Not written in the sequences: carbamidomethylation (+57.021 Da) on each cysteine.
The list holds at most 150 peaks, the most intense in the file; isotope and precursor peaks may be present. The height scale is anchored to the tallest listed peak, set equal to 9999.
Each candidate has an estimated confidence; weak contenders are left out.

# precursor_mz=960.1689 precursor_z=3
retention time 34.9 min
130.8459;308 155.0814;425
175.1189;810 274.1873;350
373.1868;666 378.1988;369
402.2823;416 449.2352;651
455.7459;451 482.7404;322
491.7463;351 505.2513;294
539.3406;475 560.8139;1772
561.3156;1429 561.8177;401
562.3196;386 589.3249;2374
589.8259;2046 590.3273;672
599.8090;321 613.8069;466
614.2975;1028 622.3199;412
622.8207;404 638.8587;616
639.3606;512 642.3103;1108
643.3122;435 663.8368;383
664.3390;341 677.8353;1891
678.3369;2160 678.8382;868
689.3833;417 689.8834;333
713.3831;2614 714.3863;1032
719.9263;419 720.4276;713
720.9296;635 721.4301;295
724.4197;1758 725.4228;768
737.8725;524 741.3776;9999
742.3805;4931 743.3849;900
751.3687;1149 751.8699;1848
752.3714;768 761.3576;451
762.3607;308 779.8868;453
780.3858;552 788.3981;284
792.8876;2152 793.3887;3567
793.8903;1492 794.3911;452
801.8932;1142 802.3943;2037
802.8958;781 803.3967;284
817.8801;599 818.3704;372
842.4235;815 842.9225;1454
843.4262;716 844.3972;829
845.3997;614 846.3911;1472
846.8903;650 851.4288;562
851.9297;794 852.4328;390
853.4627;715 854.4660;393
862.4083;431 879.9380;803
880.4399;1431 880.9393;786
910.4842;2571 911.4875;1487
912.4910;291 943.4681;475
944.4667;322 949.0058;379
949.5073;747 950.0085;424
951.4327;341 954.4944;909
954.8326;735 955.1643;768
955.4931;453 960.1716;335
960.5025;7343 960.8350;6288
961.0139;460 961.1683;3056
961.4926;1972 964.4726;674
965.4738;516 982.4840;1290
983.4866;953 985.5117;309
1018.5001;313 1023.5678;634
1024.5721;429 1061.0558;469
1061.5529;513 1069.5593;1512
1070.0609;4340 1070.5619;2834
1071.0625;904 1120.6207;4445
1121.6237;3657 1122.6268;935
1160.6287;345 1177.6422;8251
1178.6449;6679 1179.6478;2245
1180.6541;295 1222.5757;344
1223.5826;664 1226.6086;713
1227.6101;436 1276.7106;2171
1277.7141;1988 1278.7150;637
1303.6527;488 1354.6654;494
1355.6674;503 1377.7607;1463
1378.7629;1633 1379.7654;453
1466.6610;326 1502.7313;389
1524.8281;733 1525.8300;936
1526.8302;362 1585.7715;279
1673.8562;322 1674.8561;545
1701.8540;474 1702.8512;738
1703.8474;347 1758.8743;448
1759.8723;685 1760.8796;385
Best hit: YRGQHVPGSPFQFTVGPLGEGGAHKVR
Match probability: 99%
Elemental formula: C130H196N40O35
Theoretical neutral mass: 2877.4787 Da
Precursor error: +2.1 ppm
Explained intensity: 74%
Bonds covered: 18 of 26
From protein: Filamin-C (FLNC, Q14315)
Position in protein: 2292-2318
Species: Homo sapiens
Residues whose order the peaks leave open: Y1-Q4, P7-S9, P10-F11, G21-A23
Peak identities:
- 155.0814: PG internal
- 175.1189: y1
- 274.1873: y2
- 373.1868: PFQ internal
- 402.2823: y3
- 455.7459: y9^2
- 482.7404: b9-H2O^2
- 491.7463: b9^2
- 505.2513: b4
- 539.3406: y4
- 560.8139: y11^2
- 561.3156: y11^2 13C
- 561.8177: y11^2 13C2
- 562.3196: y11^2 13C3
- 589.3249: y12^2
- 589.8259: y12^2 13C
- 590.3273: y12^2 13C2
- 613.8069: b11^2
- 638.8587: y13^2
- 639.3606: y13^2 13C
- 642.3103: b5
- 643.3122: b5 13C
- 677.8353: b12^2
- 678.3369: b12^2 13C
- 678.8382: b12^2 13C2
- 689.3833: y14^2
- 689.8834: y14^2 13C
- 713.3831: a6
- 714.3863: a6 13C
- 724.4197: y7
- 725.4228: y7 13C
- 741.3776: b6
- 742.3805: b6 13C
- 743.3849: b6 13C2
- 751.3687: b13^2
- 751.8699: b13^2 13C
- 752.3714: b13^2 13C2
- 792.8876: b14-H2O^2
- 793.3887: b14-H2O^2 13C
- 793.8903: b14-H2O^2 13C2
- 794.3911: b14-H2O^2 13C3
- 801.8932: b14^2
- 802.3943: b14^2 13C
- 802.8958: b14^2 13C2
- 803.3967: b14^2 13C3
- 842.4235: b15-H2O^2
- 842.9225: b15-NH3^2
- 843.4262: b15-NH3^2 13C
- 851.4288: b15^2
- 851.9297: b15^2 13C
- 852.4328: b15^2 13C2
- 853.4627: y8
- 854.4660: y8 13C
- 879.9380: b16^2
- 880.4399: b16^2 13C
- 880.9393: b16^2 13C2
- 910.4842: y9
- 911.4875: y9 13C
- 912.4910: y9 13C2
- 949.0058: y18^2
- 949.5073: y18^2 13C
- 950.0085: y18^2 13C2
- 954.4944: precursor-NH3^3
- 954.8326: precursor-NH3^3 13C
- 955.1643: precursor-NH3^3 13C2
- 955.4931: precursor-NH3^3 13C3
- 960.1716: precursor^3
- 964.4726: b9-H2O
- 965.4738: b9-H2O 13C
- 982.4840: b9
- 983.4866: b9 13C
- 1023.5678: y10
- 1024.5721: y10 13C
- 1061.0558: y21-NH3^2
- 1061.5529: y21-NH3^2 13C
- 1069.5593: y21^2
- 1120.6207: y11
- 1121.6237: y11 13C
- 1122.6268: y11 13C2
- 1177.6422: y12
- 1178.6449: y12 13C
- 1179.6478: y12 13C2
- 1180.6541: y12 13C3
- 1226.6086: b11
- 1227.6101: b11 13C
- 1276.7106: y13
- 1277.7141: y13 13C
- 1278.7150: y13 13C2
- 1354.6654: b12
- 1355.6674: b12 13C
- 1377.7607: y14
- 1378.7629: y14 13C
- 1379.7654: y14 13C2
- 1524.8281: y15
- 1525.8300: y15 13C
- 1526.8302: y15 13C2
- 1673.8562: a15
- 1674.8561: a15 13C
- 1701.8540: b15
- 1702.8512: b15 13C
- 1703.8474: b15 13C2
- 1758.8743: b16
- 1759.8723: b16 13C
- 1760.8796: b16 13C2

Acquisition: Material from Homo sapiens was analysed. Sample details: material: right atrium biopsy; clinical group: mitral valve regurgitation; fraction: 6. Protein digestion was performed with trypsin. Mass spectrometer: Q Exactive. Fragmentation method: HCD.